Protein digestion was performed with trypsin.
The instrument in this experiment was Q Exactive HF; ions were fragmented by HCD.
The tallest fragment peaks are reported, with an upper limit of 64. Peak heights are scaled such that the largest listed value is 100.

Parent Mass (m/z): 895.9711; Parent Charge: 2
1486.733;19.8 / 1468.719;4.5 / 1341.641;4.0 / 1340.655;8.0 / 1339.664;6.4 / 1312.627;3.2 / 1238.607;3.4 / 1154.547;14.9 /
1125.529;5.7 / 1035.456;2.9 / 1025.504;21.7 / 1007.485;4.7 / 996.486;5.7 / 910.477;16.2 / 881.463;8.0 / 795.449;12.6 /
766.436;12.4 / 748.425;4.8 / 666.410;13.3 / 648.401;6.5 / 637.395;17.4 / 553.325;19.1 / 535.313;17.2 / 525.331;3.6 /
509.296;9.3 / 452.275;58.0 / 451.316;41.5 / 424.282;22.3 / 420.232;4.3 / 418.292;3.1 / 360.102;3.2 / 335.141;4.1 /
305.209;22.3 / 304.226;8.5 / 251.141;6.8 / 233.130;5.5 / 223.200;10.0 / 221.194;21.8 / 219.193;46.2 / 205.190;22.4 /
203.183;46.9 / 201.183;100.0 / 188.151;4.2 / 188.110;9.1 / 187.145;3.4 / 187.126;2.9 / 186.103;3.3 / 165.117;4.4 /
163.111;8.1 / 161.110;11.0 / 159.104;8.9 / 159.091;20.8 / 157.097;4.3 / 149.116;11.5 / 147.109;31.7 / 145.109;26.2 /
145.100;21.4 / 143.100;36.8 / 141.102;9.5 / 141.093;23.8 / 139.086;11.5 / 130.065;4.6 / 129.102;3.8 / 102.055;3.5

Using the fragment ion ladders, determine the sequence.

The 2+ precursor ion, m/z 895.9711, has neutral mass 1789.928 Da.

y series read C-terminus first; origin at water plus a proton (19.018):
y1 451.316: +432.298 = K(+304.21)
y2 637.395: +186.079 = W
y3 766.436: +129.041 = E
y4 881.463: +115.027 = D
y5 996.486: +115.023 = D
y6 1125.529: +129.043 = E
y7 1238.607: +113.078 = L/I
y8 1339.664: +101.057 = T
Remainder from the last y ion to MH+: 451.27 = F with the terminal +304.21

b series (read from the N-terminus; start 1.007, a proton):
b1 452.275: +451.268 = F with the terminal +304.21
b2 553.325: +101.050 = T
b3 666.410: +113.085 = L/I
b4 795.449: +129.039 = E
b5 910.477: +115.028 = D
b6 1025.504: +115.027 = D
b7 1154.547: +129.043 = E
Beyond the last b ion, up to the whole peptide (MH+, less water): 618.38 = a gap consistent with K(+304.21) + W

Spectrum assigned to (itraq8)-FTLEDDEWK(itraq8) (calc. 1789.935 Da). The mass differences alone cannot distinguish L from I.

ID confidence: secure
Ions assigned:
ion	m/z
b1	452.275
y1	451.316
cleaved tag	305.209
a1	424.282
b6	1025.504
W immonium	159.091
b2	553.325
y2	637.395
b2-H2O	535.313
b5	910.477
b7	1154.547
b3	666.410
b4	795.449
y3	766.436
y8 M+1	1340.655
y4	881.463
b3-H2O	648.401
y8	1339.664
y5	996.486
y6	1125.529
y3-H2O	748.425
b6-H2O	1007.485
a2	525.331
E immonium	102.055
y7	1238.607
int(EDD)	360.102